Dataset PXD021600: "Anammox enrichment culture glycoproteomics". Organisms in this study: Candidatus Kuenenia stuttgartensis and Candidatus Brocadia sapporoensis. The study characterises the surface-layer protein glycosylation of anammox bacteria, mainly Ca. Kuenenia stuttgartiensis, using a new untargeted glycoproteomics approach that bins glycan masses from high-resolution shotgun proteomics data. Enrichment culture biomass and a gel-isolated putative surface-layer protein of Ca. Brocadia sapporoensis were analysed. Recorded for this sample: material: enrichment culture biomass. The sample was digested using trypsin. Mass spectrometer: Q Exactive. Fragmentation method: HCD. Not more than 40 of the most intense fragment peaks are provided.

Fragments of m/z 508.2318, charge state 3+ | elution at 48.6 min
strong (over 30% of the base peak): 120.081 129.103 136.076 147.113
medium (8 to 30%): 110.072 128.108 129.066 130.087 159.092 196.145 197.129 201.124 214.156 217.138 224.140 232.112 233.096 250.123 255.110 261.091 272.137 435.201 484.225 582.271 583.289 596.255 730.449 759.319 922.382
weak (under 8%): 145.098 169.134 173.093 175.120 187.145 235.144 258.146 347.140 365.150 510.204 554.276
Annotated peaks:
147.113	y1
250.123	y2
365.150	y3
596.255	y5
759.319	y6
922.382	y7
129.103	y1-18
130.087	y1-17
232.112	y2-18
233.096	y2-17
347.140	y3-18
224.140	b2-18
484.225	b4-18
583.289	b5-18
214.156	a2
261.091	int ME
510.204	int YCKD
136.076	immonium Y
Likeliest peptide: QIMEVYYCKDCK, 99%
Monoisotopic mass: 1521.6666 Da | Explained intensity: 58% | Backbone bonds with an ion: 6 of 11 | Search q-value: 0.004 | From protein: Uncharacterized protein (KsCSTR_28180, Q1Q0T5) | Species: Kuenenia stuttgartiensis | Observed mass: 1521.674 Da | Residues the ladder does not order: Q1-V5, C8-K9